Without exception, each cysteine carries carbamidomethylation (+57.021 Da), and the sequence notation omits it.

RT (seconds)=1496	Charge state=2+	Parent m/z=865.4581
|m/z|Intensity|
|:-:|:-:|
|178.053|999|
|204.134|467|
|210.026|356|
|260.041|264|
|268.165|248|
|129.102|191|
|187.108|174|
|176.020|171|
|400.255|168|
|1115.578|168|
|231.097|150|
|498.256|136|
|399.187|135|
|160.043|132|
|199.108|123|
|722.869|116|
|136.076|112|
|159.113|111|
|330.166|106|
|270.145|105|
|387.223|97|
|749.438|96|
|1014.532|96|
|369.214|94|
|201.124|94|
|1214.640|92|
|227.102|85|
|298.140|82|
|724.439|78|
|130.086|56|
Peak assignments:
204.134	y2+
400.255	y4+
1014.532	y9+
1115.578	y10+
1214.640	y11+
722.869	y13++
187.108	b2+
387.223	b4+
129.102	y1-H2O+
130.086	y1-NH3+
268.165	b3-H2O+
369.214	b4-H2O+
498.256	b5-H2O+
159.113	a2+
330.166	VTE internal
Candidate: VSVTEVTNNERTPVGK
Reliability: high, 99%
Not ruled out: none in contention
Mods: none
Error: +0.6 ppm
Share of listed intensity explained: 44%
Backbone bonds with an ion: 8 of 15
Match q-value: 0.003
Measured neutral mass: 1728.902 Da
Order taken from the database: V1-S2, N8-T12, P13-V14, G15-K16

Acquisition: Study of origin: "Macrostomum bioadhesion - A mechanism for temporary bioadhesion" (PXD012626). The sample analysed here came from Macrostomum lignano. The study identifies the proteins behind temporary adhesion in the flatworm Macrostomum lignano. Adhesive footprints from intact and tail-amputated worms, deglycosylated tail tissue, and lectin PNA pull-downs with blocked-lectin controls were analysed by LC-MS/MS after digestion with different proteases. Recorded for this sample: strain: DV1; material: adhesive footprints. Proteolysis was carried out with trypsin. Precursors were fragmented using HCD; instrument: Q Exactive.